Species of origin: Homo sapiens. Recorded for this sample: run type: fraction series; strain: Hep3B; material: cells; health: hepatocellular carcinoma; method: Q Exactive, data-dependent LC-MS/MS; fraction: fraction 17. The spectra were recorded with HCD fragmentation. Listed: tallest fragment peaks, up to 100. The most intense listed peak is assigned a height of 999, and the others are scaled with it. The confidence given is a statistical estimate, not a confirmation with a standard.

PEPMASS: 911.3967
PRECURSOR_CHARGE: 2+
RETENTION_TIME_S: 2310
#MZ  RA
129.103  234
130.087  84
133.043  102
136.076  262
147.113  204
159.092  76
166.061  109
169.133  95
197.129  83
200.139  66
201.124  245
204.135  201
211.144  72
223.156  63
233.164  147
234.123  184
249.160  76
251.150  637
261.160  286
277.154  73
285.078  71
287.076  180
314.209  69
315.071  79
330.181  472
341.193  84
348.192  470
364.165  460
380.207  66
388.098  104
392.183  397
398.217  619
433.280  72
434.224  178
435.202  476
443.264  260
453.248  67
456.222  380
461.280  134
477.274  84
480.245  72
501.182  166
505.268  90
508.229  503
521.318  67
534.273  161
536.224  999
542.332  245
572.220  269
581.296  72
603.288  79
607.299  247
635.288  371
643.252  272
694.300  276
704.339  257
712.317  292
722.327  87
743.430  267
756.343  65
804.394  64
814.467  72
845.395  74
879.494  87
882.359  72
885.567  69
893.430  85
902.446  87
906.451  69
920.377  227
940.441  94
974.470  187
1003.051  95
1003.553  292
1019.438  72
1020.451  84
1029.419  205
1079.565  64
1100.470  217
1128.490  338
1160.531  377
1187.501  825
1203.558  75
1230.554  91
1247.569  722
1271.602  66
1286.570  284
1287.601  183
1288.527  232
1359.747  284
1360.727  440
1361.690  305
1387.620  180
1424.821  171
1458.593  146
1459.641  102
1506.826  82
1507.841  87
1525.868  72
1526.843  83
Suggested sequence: (pyro)-QTWHVSC(cam)FVC(cam)VAC(cam)GK
Probability correct: 0.99
Other candidates: none close
Calculated monoisotopic mass: 1820.7797 Da | Precursor error: -0.5 ppm | Source protein: PDZ and LIM domain protein 5 (PDLIM5, Q96HC4) | Precursor neutral mass: 1820.779 Da | Order not fixed by the main ion series: Q1-W3
Identified fragments: 147.11 y1, 204.14 y2, 364.17 y3, 435.20 y4, 534.27 y5, 694.30 y6, 940.44 y8, 1100.47 y9, 1187.50 y10, 1286.57 y11, 712.32 y12²⁺, 536.22 b4, 635.29 b5, 722.33 b6, 882.36 b7, 1029.42 b8, 1128.49 b9, 1288.53 b10, 129.10 y1-H2O, 130.09 y1-NH3, 508.23 a4, 607.30 a5, 133.04 C(cam) immonium, 159.09 W immonium